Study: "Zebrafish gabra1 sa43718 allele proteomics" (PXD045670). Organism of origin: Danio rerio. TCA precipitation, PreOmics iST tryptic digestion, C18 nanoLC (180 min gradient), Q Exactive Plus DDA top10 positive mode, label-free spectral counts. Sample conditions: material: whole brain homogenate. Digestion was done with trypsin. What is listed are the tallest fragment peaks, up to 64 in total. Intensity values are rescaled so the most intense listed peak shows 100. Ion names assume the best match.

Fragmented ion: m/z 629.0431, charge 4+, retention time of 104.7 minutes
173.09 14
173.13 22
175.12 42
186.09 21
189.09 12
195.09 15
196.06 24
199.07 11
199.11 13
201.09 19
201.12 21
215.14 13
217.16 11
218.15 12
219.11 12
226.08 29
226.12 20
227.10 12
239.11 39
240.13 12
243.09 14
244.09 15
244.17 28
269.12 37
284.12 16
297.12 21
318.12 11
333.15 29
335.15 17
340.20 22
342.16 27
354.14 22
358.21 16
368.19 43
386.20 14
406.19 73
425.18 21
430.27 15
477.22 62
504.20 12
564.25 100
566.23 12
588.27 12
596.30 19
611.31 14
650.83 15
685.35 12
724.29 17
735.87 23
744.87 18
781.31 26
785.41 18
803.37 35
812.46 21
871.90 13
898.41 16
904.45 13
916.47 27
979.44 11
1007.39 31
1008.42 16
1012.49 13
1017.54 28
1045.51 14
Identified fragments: 175.12 y1 +R | 335.15 y2 +C[Carbamidomethyl] | 406.19 y3 +A | 477.22 y4 +A | 239.11 y4²⁺ | 564.25 y5 +S | 724.29 y6 +C[Carbamidomethyl] | 781.31 y7 +G | 1007.39 y9 +PE | 504.20 y9²⁺ | 871.90 y16²⁺ | 244.09 b2 +EN | 318.12 y2-NH3 | 195.09 y3-NH3²⁺ | 226.08 b2-H2O | 297.12 b3-H2O | 354.14 b4-H2O | 425.18 b5-H2O | 650.83 b13-H2O²⁺ | 744.87 b15-H2O²⁺ | 173.09 int. AE-CO | 173.13 int. IS-CO | 186.09 int. NA | 189.09 int. ST | 199.11 int. TP | 201.09 int. AE | 201.12 int. IS | 227.10 int. PE | 284.12 int. PEG
Rank 1: ENAGAAEKPISIHSTPEGC[Carbamidomethyl]SAAC[Carbamidomethyl]R (highly likely, 90%)
Modified residues: carbamidomethylation on C19 and carbamidomethylation on C23
Elemental formula: C101H165N33O38S2
Monoisotopic mass: 2512.1435 Da
Precursor error: -0.1 ppm
Explained intensity: 53%
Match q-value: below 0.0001
Taxon: Danio rerio